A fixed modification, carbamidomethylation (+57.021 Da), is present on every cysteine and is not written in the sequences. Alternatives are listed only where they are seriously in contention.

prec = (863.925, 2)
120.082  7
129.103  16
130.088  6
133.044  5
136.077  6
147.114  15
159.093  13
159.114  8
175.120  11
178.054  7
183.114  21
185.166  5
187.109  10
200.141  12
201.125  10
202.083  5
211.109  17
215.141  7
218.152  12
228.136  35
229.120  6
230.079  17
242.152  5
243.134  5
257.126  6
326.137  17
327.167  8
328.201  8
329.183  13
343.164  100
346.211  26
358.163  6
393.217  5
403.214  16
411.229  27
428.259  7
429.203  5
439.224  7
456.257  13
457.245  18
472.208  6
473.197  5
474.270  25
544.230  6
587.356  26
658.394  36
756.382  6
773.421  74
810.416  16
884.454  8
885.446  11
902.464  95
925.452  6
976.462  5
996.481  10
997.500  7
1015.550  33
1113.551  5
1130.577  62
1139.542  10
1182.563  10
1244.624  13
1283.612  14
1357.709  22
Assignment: SVASVTWADGTTNVYR
How sure: 90%
PTMs: none | Calculated monoisotopic mass: 1725.8322 Da | Share of listed intensity explained: 11% | Bond coverage: 7 of 15 | Organism: Homo sapiens | Neutral mass: 1725.835 Da | Residues whose order the peaks leave open: S1-V2, A3-V5, G10-Y15
Identified fragments:
m/z 810.416: y7
m/z 1283.612: y11
m/z 159.093: immonium W
m/z 175.120: y1
m/z 996.481: y9
m/z 187.109: b2
m/z 1182.563: y10
m/z 327.167: b4-H2O
m/z 159.114: a2
m/z 136.077: immonium Y
m/z 925.452: y8

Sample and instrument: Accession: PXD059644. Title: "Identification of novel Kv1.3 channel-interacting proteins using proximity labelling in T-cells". The biological material was derived from Homo sapiens. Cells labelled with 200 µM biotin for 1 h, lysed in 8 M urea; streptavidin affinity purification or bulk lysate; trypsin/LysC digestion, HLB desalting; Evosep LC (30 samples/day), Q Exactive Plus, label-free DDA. enzyme=trypsin. Note that fragments of known charge are reported as if singly charged.